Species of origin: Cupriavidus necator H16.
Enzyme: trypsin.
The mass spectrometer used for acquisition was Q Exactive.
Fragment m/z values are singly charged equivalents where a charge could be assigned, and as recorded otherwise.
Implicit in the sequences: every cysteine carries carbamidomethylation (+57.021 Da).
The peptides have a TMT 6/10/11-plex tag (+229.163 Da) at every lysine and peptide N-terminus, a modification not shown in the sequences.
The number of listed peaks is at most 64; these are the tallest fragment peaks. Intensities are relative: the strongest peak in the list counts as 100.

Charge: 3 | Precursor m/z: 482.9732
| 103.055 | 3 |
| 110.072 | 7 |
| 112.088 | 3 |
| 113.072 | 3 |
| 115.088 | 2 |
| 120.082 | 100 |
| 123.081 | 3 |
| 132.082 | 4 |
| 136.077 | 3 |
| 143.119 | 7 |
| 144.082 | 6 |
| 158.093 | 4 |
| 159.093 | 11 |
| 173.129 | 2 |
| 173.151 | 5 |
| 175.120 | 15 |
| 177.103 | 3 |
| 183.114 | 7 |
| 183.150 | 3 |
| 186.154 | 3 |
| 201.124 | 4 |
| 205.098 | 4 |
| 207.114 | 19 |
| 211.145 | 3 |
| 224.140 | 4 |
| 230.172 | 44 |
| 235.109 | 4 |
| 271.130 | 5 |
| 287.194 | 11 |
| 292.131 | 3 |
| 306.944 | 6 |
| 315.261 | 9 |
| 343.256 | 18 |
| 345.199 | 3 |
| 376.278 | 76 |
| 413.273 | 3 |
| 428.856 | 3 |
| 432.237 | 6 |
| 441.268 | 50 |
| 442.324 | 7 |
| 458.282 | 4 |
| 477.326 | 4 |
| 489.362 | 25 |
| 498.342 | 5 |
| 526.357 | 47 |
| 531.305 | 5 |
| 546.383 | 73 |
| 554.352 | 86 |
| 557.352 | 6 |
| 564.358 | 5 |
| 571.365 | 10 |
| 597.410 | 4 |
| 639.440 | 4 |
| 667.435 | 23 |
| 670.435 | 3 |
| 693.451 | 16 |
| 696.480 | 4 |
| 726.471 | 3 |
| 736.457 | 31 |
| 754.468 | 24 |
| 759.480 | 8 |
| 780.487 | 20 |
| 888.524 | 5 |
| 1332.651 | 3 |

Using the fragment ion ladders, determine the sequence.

The precursor ion at m/z 482.9732 carries charge 3+, so its neutral mass is 1445.898 Da.

y series, C-terminal residue first, counted from water plus a proton (19.018):
y1 376.278: +357.260 = K(+229.16)
y2 489.362: +113.084 = L/I
y3 546.383: +57.021 = G
y4 693.451: +147.068 = F
y5 780.487: +87.036 = S
Final y -> MH+: 666.42 = residues not identified by this step

Reading the b ions from the N-terminus, with a proton (1.007) as the start:
b1 287.194: +286.187 = G with the terminal +229.16
b3 441.268: +154.074 = a gap, perhaps G + P
b4 554.352: +113.084 = L/I
b5 667.435: +113.083 = L/I
b6 754.468: +87.033 = S

These steps get as far as G<gap 154.074>LLSFGLK, leaving the gaps open. L is written for L/I.

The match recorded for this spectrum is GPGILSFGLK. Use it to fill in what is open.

154.074 = PG (calculated 154.074)
The peptide's calculated mass is 1445.901 Da.

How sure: confident
Explained peaks: 120.082 = Imm-F; 173.129 = LS-CO internal; 177.103 = FG-CO internal; 183.114 = LS-H2O internal; 201.124 = LS internal; 205.098 = FG internal; 207.114 = SF-CO internal; 230.172 = cleaved tag; 235.109 = SF internal; 287.194 = b1; 292.131 = SFG internal; 376.278 = y1; 413.273 = a3; 441.268 = b3; 489.362 = y2; 526.357 = a4; 546.383 = y3; 554.352 = b4; 639.440 = a5; 667.435 = b5; 693.451 = y4; 726.471 = a6; 736.457 = b6-H2O; 754.468 = b6; 780.487 = y5